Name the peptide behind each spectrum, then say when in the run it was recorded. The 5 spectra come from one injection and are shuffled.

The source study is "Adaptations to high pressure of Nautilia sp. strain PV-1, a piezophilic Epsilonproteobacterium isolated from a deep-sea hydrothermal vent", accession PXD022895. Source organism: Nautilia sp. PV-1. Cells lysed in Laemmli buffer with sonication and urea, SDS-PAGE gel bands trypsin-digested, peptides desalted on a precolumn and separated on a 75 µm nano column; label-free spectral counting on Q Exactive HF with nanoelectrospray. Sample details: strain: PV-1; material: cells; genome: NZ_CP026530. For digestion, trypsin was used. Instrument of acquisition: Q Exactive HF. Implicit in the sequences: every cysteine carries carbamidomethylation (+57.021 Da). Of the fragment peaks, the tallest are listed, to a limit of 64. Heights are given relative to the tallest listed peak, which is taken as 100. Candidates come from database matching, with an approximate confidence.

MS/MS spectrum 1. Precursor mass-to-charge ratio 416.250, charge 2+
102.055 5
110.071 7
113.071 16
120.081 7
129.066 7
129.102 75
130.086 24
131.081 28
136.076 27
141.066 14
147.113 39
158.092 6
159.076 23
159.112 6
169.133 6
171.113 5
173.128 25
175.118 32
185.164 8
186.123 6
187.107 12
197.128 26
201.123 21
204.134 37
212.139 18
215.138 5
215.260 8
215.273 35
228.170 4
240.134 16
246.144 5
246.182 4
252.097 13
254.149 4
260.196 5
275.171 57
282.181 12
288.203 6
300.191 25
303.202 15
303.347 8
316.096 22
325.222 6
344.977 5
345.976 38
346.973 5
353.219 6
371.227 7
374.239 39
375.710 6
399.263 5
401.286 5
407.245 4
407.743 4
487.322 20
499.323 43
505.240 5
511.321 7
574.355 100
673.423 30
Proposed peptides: {"GTVSLVAGK": "99%"}
Explained peaks: 129.066 internal-AG, 129.102 y1-H2O, 130.086 y1-NH3, 131.081 a2, 141.066 b2-H2O, 147.113 y1, 159.076 b2, 171.113 internal-VA, 173.128 internal-TV-CO, 186.123 y2-H2O, 187.107 y2-NH3, 201.123 internal-TV, 204.134 y2, 240.134 b3-H2O, 275.171 y3, 282.181 internal-VSL-H2O, 300.191 internal-VSL, 371.227 internal-SLVA, 374.239 y4, 407.245 prec-H2O^2, 487.322 y5, 574.355 y6, 673.423 y7
RT (min): 49.5

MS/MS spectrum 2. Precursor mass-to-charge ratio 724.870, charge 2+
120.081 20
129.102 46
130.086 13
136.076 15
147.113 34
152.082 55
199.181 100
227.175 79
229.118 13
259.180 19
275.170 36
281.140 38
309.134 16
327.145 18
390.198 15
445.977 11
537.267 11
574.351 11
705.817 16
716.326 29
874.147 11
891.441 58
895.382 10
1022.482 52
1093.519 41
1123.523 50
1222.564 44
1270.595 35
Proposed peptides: {"LLEAMSDDLNISK": "99%"}
Explained peaks: 129.102 y1-H2O, 130.086 y1-NH3, 147.113 y1, 199.181 a2, 227.175 b2, 229.118 internal-DL, 574.351 y5, 891.441 y8, 1022.482 y9, 1093.519 y10, 1222.564 y11
RT (min): 109.8

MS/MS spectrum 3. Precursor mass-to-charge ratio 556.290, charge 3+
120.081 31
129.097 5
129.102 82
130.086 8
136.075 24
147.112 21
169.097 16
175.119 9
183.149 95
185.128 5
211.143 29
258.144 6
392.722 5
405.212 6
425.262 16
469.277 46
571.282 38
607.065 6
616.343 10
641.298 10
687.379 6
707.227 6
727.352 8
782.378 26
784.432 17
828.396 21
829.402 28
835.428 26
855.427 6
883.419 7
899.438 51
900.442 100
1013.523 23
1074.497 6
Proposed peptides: {"ALRDDPNTPAFPPQK": "99%"}
Explained peaks: 120.081 imm. F, 129.102 y1-H2O, 130.086 y1-NH3, 147.112 y1, 185.128 b2, 258.144 y2-NH3, 392.722 y7^2, 469.277 y4, 571.282 b5, 616.343 y5, 687.379 y6, 782.378 b7, 784.432 y7, 855.427 a8, 883.419 b8
RT (min): 61.1

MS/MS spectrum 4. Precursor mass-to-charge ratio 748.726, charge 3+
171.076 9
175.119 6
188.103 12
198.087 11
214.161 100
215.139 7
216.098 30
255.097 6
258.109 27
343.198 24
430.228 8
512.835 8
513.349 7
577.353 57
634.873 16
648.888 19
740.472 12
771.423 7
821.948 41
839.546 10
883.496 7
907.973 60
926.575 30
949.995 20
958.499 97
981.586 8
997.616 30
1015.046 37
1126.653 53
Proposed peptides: {"NTLTGDTLCDEKRPIILER": "99%"}
Explained peaks: 175.119 y1, 188.103 a2, 198.087 b2-H2O, 215.139 internal-TL, 216.098 b2, 430.228 b4, 512.835 y8^2, 577.353 y9^2, 634.873 y10^2, 740.472 y6, 771.423 y12^2, 821.948 y13^2, 907.973 y15^2, 949.995 y16-NH3^2, 958.499 y16^2, 1015.046 y17^2
Probably mixed in: AEGIEASVNIIRPK, charge 2, m/z 748.93; its peaks: 258.109 b3, 513.349 y4, 839.546 y7, 926.575 y8, 997.616 y9, 1126.653 y10
RT (min): 90.6

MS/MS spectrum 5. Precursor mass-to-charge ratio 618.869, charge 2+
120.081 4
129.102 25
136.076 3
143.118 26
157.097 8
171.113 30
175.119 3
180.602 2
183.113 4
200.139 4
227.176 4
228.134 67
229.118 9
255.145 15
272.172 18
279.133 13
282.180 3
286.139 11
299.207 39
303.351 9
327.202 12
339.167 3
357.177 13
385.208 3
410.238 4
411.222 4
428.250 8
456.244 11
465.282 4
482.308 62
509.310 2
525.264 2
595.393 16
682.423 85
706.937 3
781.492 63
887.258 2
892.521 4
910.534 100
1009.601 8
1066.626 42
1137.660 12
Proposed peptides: {"VAGVEVSLPIPR": "99%"}
Explained peaks: 129.102 internal-GV-CO, 143.118 a2, 157.097 internal-GV, 171.113 b2, 175.119 y1, 200.139 a3, 228.134 b3, 229.118 internal-VE, 255.145 y2-NH3, 272.172 y2, 286.139 internal-GVE, 299.207 a4, 327.202 b4, 357.177 internal-AGVE, 385.208 internal-GVEV, 428.250 a5, 456.244 b5, 465.282 y4-NH3, 482.308 y4, 595.393 y5, 682.423 y6, 781.492 y7, 892.521 y8-H2O, 910.534 y8, 1009.601 y9, 1066.626 y10, 1137.660 y11
RT (min): 126.9